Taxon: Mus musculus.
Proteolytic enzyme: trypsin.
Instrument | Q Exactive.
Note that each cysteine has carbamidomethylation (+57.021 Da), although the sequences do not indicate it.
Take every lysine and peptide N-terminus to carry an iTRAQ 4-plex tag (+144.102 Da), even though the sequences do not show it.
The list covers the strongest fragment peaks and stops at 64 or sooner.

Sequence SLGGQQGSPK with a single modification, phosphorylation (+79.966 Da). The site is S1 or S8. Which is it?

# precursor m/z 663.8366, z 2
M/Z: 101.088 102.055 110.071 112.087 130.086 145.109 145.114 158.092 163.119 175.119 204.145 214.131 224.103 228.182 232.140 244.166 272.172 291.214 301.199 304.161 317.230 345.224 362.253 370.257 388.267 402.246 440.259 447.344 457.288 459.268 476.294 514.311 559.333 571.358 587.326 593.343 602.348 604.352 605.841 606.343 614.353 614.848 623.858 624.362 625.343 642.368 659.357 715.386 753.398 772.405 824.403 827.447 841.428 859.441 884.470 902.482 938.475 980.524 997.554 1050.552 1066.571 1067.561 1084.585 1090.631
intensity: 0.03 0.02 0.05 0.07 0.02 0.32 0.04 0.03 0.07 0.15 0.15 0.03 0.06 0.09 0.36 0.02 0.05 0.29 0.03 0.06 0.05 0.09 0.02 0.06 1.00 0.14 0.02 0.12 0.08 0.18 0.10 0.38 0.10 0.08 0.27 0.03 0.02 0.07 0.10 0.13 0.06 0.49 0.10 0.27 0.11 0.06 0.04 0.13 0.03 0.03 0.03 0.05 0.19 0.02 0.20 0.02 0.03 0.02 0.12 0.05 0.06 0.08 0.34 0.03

b1 at 232.140, b4 at 459.268 and b5 at 587.326: consistent with S8, not with S1. So it is S8: SLGGQQGS[Phospho]PK.

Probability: 99%
Fragment assignments: y2 (388.27), p-H3PO4++ (614.85), y4-H3PO4 (514.31), b1 (232.14), cleaved tag (145.11), y1 (291.21), b5 (587.33), y8-H3PO4 (884.47), b8-H3PO4 (841.43), b4 (459.27), a1 (204.15), b3 (402.25), b6 (715.39), y9-H3PO4 (997.55), a5 (559.33), b2 (345.22), y3-H3PO4 (457.29), y2-H2O (370.26), y5-H3PO4 (642.37), a2 (317.23), y7-H3PO4 (827.45), b7 (772.41), b9-H3PO4 (938.48)